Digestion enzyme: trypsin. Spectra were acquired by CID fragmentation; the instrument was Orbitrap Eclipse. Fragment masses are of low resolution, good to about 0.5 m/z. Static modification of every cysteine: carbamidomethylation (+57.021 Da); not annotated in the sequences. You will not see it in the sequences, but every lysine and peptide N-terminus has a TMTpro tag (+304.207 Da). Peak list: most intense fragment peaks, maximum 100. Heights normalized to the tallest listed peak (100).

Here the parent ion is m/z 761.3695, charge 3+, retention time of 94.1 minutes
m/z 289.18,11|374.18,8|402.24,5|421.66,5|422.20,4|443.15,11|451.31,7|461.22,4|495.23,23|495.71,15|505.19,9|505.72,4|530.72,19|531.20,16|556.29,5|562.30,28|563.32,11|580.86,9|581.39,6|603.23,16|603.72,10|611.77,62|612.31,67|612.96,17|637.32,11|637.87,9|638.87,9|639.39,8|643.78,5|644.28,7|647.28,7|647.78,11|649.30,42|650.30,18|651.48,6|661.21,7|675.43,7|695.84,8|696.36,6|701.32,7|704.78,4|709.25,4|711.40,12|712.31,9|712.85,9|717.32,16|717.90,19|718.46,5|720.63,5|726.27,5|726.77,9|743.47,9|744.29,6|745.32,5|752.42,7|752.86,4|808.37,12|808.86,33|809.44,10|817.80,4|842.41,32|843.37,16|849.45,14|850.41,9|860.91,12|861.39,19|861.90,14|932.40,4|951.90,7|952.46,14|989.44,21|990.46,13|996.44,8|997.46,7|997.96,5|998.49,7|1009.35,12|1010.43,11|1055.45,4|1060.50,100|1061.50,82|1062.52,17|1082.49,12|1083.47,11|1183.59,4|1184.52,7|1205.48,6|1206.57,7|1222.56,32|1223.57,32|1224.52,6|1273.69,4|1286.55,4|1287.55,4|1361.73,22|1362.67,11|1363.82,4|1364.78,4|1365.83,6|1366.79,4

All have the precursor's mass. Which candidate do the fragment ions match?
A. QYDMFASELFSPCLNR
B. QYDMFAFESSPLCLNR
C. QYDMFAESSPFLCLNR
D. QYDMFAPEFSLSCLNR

Answer D: QYDMFAPEFSLSCLNR. b and y ions matched in the spectrum: 12 for A, 12 for B, 13 for C and 15 for D.

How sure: 99%
Ions assigned:
289.18  y2
402.24  y3
562.30  y4
611.77  y10 2+
643.78  b8 2+
647.78  y11 2+
649.30  y5
650.30  y5 iso1
711.40  b3
717.32  b9 2+
808.86  b11-H2O 2+
842.41  b4
843.37  b4 iso1
849.45  y7
850.41  y7 iso1
861.39  b12 2+
989.44  b5
990.46  b5 iso1
996.44  y8
1060.50  b6
1061.50  b6 iso1
1222.56  y10
1286.55  b8